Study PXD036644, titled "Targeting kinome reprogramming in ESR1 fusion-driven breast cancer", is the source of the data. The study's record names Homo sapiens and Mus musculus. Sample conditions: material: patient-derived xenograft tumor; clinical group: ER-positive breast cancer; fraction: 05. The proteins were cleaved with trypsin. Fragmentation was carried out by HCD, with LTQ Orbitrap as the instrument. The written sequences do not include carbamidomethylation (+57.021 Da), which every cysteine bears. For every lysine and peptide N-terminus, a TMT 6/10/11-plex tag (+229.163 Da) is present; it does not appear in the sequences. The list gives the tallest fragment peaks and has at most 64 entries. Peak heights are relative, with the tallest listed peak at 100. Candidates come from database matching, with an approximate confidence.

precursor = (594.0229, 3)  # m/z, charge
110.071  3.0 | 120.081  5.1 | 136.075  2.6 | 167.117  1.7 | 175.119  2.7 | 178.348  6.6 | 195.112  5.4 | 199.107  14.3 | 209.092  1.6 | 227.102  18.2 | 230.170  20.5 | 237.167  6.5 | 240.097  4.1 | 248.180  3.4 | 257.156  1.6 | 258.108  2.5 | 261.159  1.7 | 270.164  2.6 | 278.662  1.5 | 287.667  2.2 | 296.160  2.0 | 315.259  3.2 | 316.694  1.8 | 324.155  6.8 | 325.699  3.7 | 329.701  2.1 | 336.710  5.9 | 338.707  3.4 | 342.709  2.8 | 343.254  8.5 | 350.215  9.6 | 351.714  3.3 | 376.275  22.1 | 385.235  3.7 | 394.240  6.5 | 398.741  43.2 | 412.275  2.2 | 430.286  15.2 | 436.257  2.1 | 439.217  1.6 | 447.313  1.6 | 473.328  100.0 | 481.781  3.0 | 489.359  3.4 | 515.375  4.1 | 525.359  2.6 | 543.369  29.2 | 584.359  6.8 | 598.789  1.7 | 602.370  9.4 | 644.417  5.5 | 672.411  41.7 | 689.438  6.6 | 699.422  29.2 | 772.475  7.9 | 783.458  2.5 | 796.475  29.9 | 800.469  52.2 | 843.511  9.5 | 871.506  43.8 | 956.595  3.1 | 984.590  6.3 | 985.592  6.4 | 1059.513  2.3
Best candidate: LSLEQALPPEPK
Confidence: secure
PTMs: only the fixed ones | Calculated mass: 1779.0548 Da | Bonds covered: 11 of 11 | Measured neutral mass: 1779.047 Da
Labelled peaks: 473.328 (y2), 800.469 (b5), 871.506 (b6), 398.741 (y5^2+), 672.411 (b4), 796.475 (y5), 699.422 (y4), 543.369 (b3), 376.275 (y1), 230.170 (whole tag), 227.102 (int. PE), 430.286 (b2), 199.107 (int. PE-CO), 350.215 (y4^2+), 843.511 (a6), 602.370 (y3), 343.254 (b1), 772.475 (a5), 324.155 (int. PPE), 584.359 (y3-H2O), 237.167 (y2^2+), 985.592 (b7 isotope), 984.590 (b7), 644.417 (a4), 195.112 (int. PP), 240.097 (int. EQ-H2O), 515.375 (a3), 315.259 (a1), 956.595 (a7), 525.359 (b3-H2O), 258.108 (int. EQ), 412.275 (b2-H2O), 167.117 (int. PP-CO), 209.092 (int. PE-H2O)